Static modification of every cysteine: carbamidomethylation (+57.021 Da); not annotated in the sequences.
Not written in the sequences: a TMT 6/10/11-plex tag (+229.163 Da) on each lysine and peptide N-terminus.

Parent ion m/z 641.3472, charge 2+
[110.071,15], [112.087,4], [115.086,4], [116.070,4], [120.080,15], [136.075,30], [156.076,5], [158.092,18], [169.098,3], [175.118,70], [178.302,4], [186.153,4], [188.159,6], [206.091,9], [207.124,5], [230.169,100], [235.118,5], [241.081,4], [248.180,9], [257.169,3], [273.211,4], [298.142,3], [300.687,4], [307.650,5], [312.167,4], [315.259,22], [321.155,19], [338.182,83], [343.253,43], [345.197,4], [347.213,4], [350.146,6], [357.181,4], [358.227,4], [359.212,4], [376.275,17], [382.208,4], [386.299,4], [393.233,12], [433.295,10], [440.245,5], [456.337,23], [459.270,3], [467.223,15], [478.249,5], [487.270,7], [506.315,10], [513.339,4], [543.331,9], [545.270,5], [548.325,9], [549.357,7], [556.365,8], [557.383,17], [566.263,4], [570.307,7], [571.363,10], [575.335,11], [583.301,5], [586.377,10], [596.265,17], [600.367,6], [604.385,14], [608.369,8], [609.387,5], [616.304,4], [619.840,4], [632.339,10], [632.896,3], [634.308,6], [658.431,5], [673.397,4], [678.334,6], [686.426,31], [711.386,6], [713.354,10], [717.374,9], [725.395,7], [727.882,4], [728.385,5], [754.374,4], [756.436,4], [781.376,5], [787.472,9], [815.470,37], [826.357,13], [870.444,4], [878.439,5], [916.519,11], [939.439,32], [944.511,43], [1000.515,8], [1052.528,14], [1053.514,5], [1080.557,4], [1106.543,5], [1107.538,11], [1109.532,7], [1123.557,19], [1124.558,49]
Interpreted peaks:
| m/z | ion |
|---|---|
| 175.118 | y1 +R |
| 338.182 | y2 +Y |
| 467.223 | y3 +E |
| 596.265 | y4 +E |
| 826.357 | y6 +TE |
| 939.439 | y7 +L |
| 343.253 | b1 +L |
| 456.337 | b2 +L |
| 557.383 | b3 +T |
| 686.426 | b4 +E |
| 815.470 | b5 +E |
| 944.511 | b6 +E |
| 158.092 | y1-NH3 |
| 321.155 | y2-NH3 |
| 315.259 | a1 |
| 658.431 | a4 |
| 787.472 | a5 |
| 916.519 | a6 |
| 632.339 | precursor-H2O^2 |
| 112.087 | immonium R-NH3 |
| 136.075 | immonium Y |
| 230.169 | intact tag |
Sequences that fit:
#1 LLTEEEYR | confident
Mods: only the fixed ones; Chemical formula: C54[13C]4H93N12[15N]O19; Precursor error: -1.3 ppm; Share of listed intensity explained: 54%; Bonds covered: 7 of 7; Observed mass: 1280.680 Da; Stretches of unproven order: none

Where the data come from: Species listed for the study: Homo sapiens and Mus musculus. Sample details: method: TMT isobaric labelling, high pH reversed-phase fractionation, nanoLC-MS/MS DDA; fraction: fraction 7. The peptides result from digestion with trypsin. The experiment used HCD for fragmentation.